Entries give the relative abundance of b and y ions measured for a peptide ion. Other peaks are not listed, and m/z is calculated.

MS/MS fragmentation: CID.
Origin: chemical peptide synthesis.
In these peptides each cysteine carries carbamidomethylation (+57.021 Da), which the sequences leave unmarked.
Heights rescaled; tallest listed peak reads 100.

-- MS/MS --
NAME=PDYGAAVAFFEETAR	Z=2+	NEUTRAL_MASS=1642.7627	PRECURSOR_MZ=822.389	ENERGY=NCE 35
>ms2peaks
246.156/1 <y2>|347.204/7 <y3>|376.150/12 <b3>|
433.172/5 <b4>|450.217/1 <y7^2+>|476.246/16 <y4>|
485.735/5 <y8^2+>|504.209/17 <b5>|535.269/2 <y9^2+>|
570.788/3 <y10^2+>|575.246/37 <b6>|605.289/22 <y5>|
606.306/7 <y11^2+>|634.817/5 <y12^2+>|674.314/47 <b7>|
716.349/13 <y13^2+>|745.352/36 <b8>|752.357/40 <y6>|
892.420/15 <b9>|899.426/56 <y7>|970.463/100 <y8>|
1039.488/12 <b10>|1069.531/43 <y9>|1140.568/35 <y10>|
1168.531/6 <b11>|1211.605/6 <y11>|1268.627/7 <y12>|
1297.573/3 <b12>|1398.621/2 <b13>|1431.690/7 <y13>|
1469.658/1 <b14>|1546.717/2 <y14>

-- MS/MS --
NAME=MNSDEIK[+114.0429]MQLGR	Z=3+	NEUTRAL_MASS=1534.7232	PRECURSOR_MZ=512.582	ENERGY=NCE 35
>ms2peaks
173.116/2 <y3^2+>|175.119/2 <y1>|232.140/12 <y2>|
237.145/1 <y4^2+>|246.091/10 <b2>|302.665/5 <y5^2+>|
333.123/3 <b3>|345.224/25 <y3>|423.734/45 <y6^2+>|
448.150/5 <b4>|466.711/6 <b7^2+>|473.283/30 <y4>|
480.276/13 <y7^2+>|532.231/3 <b8^2+>|544.798/6 <y8^2+>|
577.192/9 <b5>|596.260/4 <b9^2+>|602.311/12 <y9^2+>|
604.324/39 <y5>|645.827/100 <y10^2+>|652.802/3 <b10^2+>|
681.313/9 <b11^2+>|690.276/18 <b6>|702.849/55 <y11^2+>|
846.461/3 <y6>|932.414/4 <b7>

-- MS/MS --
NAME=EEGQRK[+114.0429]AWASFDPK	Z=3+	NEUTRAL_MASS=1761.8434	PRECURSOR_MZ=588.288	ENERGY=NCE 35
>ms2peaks
244.166/73 <y2>|259.092/2 <b2>|316.114/1 <b3>|
421.709/6 <b6^2+>|425.708/5 <y7^2+>|444.173/2 <b4>|
457.228/12 <b7^2+>|461.227/1 <y8^2+>|506.261/5 <y4>|
550.268/22 <b8^2+>|582.296/6 <y9^2+>|593.293/2 <y5>|
600.274/2 <b5>|629.302/4 <b10^2+>|660.346/4 <y10^2+>|
664.330/17 <y6>|702.836/3 <b11^2+>|724.376/2 <y11^2+>|
752.886/14 <y12^2+>|760.350/100 <b12^2+>|808.876/2 <b13^2+>|
817.408/4 <y13^2+>|850.409/13 <y7>|913.449/3 <b7>|
921.446/2 <y8>|1099.528/1 <b8>

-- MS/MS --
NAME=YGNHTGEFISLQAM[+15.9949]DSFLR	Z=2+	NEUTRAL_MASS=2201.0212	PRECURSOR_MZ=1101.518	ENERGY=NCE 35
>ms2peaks
472.194/15 <b4>|522.303/50 <y4>|573.242/15 <b5>|
637.330/12 <y5>|759.306/38 <b7>|784.366/27 <y6>|
855.403/38 <y7>|906.374/23 <b8>|934.454/65 <y16^2+>|
983.461/35 <y8>|991.475/31 <y17^2+>|1014.462/8 <b18^2+>|
1019.458/100 <b9>|1183.578/88 <y10>|1219.574/19 <b11>|
1296.662/27 <y11>|1347.633/27 <b12>|1418.670/8 <b13>|
1443.730/31 <y12>|1565.705/27 <b14>|1572.773/8 <y13>|
1629.794/58 <y14>|1680.732/38 <b15>|1730.842/19 <y15>